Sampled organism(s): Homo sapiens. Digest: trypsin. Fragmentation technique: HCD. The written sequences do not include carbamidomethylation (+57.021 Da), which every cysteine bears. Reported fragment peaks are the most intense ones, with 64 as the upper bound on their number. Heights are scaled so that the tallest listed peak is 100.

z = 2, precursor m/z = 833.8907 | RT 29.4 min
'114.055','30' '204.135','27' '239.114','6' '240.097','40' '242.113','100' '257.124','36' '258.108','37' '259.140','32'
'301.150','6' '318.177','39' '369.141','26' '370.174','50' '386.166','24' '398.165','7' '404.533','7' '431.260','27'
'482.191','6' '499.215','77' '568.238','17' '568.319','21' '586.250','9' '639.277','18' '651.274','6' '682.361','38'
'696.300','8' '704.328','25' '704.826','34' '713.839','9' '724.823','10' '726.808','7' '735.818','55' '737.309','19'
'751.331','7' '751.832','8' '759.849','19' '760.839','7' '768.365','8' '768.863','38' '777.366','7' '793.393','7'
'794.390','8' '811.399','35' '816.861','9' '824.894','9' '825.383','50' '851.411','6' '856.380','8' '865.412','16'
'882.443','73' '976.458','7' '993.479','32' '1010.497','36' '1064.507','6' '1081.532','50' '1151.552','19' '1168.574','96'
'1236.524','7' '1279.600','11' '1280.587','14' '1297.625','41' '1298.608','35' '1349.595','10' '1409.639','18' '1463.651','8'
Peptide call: [+42.0106]-AQQESAQAENHLNGK
Conf.: firm
Mods: acetylation on the N-terminus
Molecular formula: C67H107N23O27
Precursor error: -2.3 ppm
Organism: Homo sapiens
Neutral mass: 1665.767 Da
Marked peaks: 114.055 b1, 204.135 y2, 240.097 internal QE-18, 242.113 b2, 257.124 internal QQ, 258.108 internal QE, 301.150 y3-17, 318.177 y3, 370.174 b3, 386.166 internal QQE, 431.260 y4, 482.191 b4-17, 499.215 b4, 568.238 b5-18, 568.319 y5, 586.250 b5, 639.277 b6-18, 682.361 y6, 704.328 y13-18(2+), 704.826 y13-17(2+), 751.832 b14-18(2+), 760.839 b14(2+), 768.365 y14-18(2+), 768.863 y14-17(2+), 777.366 y14(2+), 793.393 y7-18, 811.399 y7, 824.894 parent-18(2+), 825.383 parent-17(2+), 856.380 b8, 865.412 y8-17, 882.443 y8, 993.479 y9-17, 1010.497 y9, 1064.507 y10-17, 1081.532 y10, 1151.552 y11-17, 1168.574 y11, 1236.524 b11, 1279.600 y12-18, 1280.587 y12-17, 1297.625 y12, 1349.595 b12, 1463.651 b13